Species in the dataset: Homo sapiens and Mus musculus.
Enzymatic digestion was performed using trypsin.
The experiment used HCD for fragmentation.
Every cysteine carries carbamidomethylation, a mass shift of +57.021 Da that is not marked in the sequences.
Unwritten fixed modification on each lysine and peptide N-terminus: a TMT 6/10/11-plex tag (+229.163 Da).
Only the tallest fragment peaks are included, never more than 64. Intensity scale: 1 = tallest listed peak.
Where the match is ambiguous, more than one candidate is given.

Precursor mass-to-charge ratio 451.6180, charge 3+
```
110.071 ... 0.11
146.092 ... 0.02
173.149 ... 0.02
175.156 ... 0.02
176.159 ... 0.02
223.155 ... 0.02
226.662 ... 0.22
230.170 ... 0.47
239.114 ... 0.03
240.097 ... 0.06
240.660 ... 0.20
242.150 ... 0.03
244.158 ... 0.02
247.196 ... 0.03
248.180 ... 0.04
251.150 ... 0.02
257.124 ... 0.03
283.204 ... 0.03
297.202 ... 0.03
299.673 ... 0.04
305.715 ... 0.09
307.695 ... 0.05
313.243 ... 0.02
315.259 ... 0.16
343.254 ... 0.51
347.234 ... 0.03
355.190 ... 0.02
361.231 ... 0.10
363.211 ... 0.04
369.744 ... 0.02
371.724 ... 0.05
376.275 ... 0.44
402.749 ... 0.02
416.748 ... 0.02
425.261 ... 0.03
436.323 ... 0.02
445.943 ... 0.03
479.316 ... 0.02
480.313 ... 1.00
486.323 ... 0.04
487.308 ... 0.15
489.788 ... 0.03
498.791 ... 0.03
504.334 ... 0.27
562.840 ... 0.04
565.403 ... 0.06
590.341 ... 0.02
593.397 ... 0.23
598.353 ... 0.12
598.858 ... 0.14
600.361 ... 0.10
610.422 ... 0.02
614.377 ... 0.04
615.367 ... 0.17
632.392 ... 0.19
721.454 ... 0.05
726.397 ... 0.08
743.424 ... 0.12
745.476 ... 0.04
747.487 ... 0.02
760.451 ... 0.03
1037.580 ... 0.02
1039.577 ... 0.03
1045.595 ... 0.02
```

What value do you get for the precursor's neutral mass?
1351.832 Da, where the mass equals 3 times (m/z − 1.00728).

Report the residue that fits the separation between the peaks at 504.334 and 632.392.
The gap equals 128.058 and corresponds to glutamine (Q), which has a residue mass of 128.059.

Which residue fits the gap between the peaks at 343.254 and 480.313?
Spacing 137.059 -> histidine (H), residue mass 137.059.

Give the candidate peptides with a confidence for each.
LHLQQQK [0.99]

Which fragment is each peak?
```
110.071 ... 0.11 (imm(H))
146.092 ... 0.02 (none)
173.149 ... 0.02 (none)
175.156 ... 0.02 (none)
176.159 ... 0.02 (none)
223.155 ... 0.02 (internal HL-CO)
226.662 ... 0.22 (none)
230.170 ... 0.47 (tag ion)
239.114 ... 0.03 (none)
240.097 ... 0.06 (none)
240.660 ... 0.20 (b2++)
242.150 ... 0.03 (internal LQ)
244.158 ... 0.02 (y2-NH3++)
247.196 ... 0.03 (none)
248.180 ... 0.04 (none)
251.150 ... 0.02 (internal HL)
257.124 ... 0.03 (internal QQ)
283.204 ... 0.03 (none)
297.202 ... 0.03 (b3++)
299.673 ... 0.04 (none)
305.715 ... 0.09 (none)
307.695 ... 0.05 (none)
313.243 ... 0.02 (none)
315.259 ... 0.16 (a1)
343.254 ... 0.51 (b1)
347.234 ... 0.03 (none)
355.190 ... 0.02 (none)
361.231 ... 0.10 (b4++)
363.211 ... 0.04 (none)
369.744 ... 0.02 (none)
371.724 ... 0.05 (none)
376.275 ... 0.44 (y1)
402.749 ... 0.02 (none)
416.748 ... 0.02 (b5-NH3++)
425.261 ... 0.03 (b5++)
436.323 ... 0.02 (none)
445.943 ... 0.03 (p-NH3+++)
479.316 ... 0.02 (none)
480.313 ... 1.00 (b2)
486.323 ... 0.04 (y2-H2O)
487.308 ... 0.15 (y2-NH3)
489.788 ... 0.03 (none)
498.791 ... 0.03 (none)
504.334 ... 0.27 (y2)
562.840 ... 0.04 (none)
565.403 ... 0.06 (a3)
590.341 ... 0.02 (none)
593.397 ... 0.23 (b3)
598.353 ... 0.12 (none)
598.858 ... 0.14 (none)
600.361 ... 0.10 (none)
610.422 ... 0.02 (none)
614.377 ... 0.04 (y3-H2O)
615.367 ... 0.17 (y3-NH3)
632.392 ... 0.19 (y3)
721.454 ... 0.05 (b4)
726.397 ... 0.08 (none)
743.424 ... 0.12 (y4-NH3)
745.476 ... 0.04 (none)
747.487 ... 0.02 (none)
760.451 ... 0.03 (y4)
1037.580 ... 0.02 (none)
1039.577 ... 0.03 (none)
1045.595 ... 0.02 (none)
```

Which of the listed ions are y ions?
y1, y2, y3 and y4.

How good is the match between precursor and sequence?
Calculation gives m/z 451.6187, hence an error of -1.5 ppm.

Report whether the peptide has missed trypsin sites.
It has none.